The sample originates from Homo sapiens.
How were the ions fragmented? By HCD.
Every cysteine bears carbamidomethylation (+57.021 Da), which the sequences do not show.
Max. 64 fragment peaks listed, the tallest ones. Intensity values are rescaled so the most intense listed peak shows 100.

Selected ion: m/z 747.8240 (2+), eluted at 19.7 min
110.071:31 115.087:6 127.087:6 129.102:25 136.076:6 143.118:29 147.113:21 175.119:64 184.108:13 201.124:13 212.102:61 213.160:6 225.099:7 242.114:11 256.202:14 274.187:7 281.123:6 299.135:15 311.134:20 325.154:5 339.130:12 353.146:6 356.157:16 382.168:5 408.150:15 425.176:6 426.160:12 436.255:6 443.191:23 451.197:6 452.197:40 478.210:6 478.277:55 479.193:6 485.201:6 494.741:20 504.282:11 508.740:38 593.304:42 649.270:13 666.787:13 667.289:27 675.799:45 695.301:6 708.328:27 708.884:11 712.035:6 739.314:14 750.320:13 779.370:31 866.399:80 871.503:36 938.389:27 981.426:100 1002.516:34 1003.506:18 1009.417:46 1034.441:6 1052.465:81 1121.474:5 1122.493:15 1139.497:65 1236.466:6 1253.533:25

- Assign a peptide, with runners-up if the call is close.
  SGPNSADSAN[Deamidated]DGFVR
Match confidence: 99%
Close rivals: none found

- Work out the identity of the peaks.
  175.12 (y1) | 184.11 (int(PN-CO)) | 212.10 (int(PN)) | 242.11 (b3) | 274.19 (y2) | 281.12 (int(PNS-H2O)) | 299.14 (int(PNS)) | 339.13 (b4-NH3) | 356.16 (b4) | 425.18 (b5-H2O) | 426.16 (b5-NH3) | 443.19 (b5) | 478.28 (y4) | 485.20 (int(PNSAD)) | 593.30 (y5) | 667.29 (y13-NH3++) | 675.80 (y13++) | 695.30 (y14-H2O++) | 708.33 (y6) | 739.31 (p-NH3++) | 779.37 (y7) | 866.40 (y8) | 981.43 (y9) | 1052.47 (y10) | 1139.50 (y11) | 1253.53 (y12)

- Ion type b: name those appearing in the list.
  b3, b4 and b5.

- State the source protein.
  Heterogeneous nuclear ribonucleoprotein F (HNRNPF, P52597), residues 100 to 114.

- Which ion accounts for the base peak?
  The peak at m/z 981.426 is y9: the last 9 residues (DSANDGFVR), charge 1+.

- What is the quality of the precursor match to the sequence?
  The computed m/z is 747.8264; the error is therefore -3.2 ppm.